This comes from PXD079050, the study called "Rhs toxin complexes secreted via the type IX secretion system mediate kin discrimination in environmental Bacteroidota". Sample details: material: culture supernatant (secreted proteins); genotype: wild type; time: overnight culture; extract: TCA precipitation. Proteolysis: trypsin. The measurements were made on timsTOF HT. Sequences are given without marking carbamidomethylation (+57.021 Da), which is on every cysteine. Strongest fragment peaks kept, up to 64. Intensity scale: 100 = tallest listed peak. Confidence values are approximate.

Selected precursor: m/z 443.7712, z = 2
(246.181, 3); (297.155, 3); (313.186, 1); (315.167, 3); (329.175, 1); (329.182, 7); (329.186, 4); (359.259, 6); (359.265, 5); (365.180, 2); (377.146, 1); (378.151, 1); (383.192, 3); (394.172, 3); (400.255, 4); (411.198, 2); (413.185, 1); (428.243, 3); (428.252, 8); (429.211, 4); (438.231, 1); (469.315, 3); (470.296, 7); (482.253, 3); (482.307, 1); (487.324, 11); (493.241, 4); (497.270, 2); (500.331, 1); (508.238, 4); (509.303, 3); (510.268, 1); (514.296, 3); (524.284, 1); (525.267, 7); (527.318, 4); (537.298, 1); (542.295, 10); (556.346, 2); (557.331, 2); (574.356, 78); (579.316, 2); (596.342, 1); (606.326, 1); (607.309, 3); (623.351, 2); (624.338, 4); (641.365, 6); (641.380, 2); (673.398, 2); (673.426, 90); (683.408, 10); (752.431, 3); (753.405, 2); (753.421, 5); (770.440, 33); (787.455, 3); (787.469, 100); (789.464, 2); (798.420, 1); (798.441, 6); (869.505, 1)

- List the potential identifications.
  {"VNVSQLVK": 0.99}

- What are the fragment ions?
  y2+ 246.181
int. VSQ-H2O 297.155
b3+ 313.186
int. VSQ 315.167
int. SQL 329.182
y3+ 359.265
b4-NH3+ 383.192
int. VSQL 428.252
int. NVSQ 429.211
y4-H2O+ 469.315
y4-NH3+ 470.296
y4+ 487.324
b5-H2O+ 510.268
y5-H2O+ 556.346
y5-NH3+ 557.331
y5+ 574.356
b6-H2O+ 623.351
b6-NH3+ 624.338
b6+ 641.365
y6+ 673.426
y7-NH3+ 770.440
y7+ 787.469

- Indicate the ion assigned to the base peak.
  The ion at m/z 787.469 is y7+, corresponding to the last 7 residues (NVSQLVK), charge 1+.

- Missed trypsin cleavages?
  No missed cleavages.

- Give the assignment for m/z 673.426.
  Peak at m/z 673.426, assigned y6+: the last 6 residues (VSQLVK), charge 1+.